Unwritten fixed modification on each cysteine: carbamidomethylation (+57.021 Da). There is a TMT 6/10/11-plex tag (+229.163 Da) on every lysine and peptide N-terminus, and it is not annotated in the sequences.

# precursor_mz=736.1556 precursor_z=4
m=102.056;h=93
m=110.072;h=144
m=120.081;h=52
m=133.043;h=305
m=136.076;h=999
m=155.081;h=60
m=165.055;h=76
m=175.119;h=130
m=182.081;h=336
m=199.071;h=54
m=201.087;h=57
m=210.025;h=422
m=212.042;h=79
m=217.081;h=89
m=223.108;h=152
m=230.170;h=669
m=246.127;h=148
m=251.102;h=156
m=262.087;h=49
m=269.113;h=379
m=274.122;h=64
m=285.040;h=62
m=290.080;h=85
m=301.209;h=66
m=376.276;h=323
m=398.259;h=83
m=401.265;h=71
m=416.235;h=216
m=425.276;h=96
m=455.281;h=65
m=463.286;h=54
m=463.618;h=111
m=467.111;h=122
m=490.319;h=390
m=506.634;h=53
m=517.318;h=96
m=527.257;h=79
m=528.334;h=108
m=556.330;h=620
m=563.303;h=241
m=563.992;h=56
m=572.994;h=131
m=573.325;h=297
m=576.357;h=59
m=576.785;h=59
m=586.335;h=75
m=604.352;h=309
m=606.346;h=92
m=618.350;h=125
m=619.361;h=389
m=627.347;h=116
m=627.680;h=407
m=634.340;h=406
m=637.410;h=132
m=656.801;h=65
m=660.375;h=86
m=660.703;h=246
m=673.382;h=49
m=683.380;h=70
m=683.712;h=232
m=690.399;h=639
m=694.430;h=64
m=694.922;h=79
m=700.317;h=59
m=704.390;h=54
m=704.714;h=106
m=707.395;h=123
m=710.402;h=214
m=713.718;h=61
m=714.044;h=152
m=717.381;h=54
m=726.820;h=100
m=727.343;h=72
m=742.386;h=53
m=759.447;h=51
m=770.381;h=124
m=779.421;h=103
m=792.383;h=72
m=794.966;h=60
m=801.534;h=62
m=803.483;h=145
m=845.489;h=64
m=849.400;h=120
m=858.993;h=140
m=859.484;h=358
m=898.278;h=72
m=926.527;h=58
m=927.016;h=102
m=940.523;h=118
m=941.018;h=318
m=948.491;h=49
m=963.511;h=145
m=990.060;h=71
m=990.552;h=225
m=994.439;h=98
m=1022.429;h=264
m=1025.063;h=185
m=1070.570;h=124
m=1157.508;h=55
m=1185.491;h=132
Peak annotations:
  376.276 y1
  490.319 y2
  619.361 y3
  690.399 y4
  803.483 y5
  963.511 y6
  401.265 b3++
  694.430 b6++
  463.286 b6+++
  858.993 b9++
  572.994 b9+++
  940.523 b10++
  627.347 b10+++
  990.060 b11++
  660.375 b11+++
  713.718 b12+++
  102.056 immonium E
  133.043 immonium C(cam)
  136.076 immonium Y
  230.170 cleaved tag
Call: KVDKNDEAEYVCIAENK (99%)
Mods: only the fixed ones
Theoretical neutral mass: 2940.6038 Da
Precursor mass error: -3.6 ppm
Intensity explained: 31%
Neutral mass: 2940.593 Da

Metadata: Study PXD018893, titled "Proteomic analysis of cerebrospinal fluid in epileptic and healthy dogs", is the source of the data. Sample: Canis lupus familiaris. Experimental condition: material: cerebrospinal fluid. Digestion: trypsin. Run on Q Exactive Plus.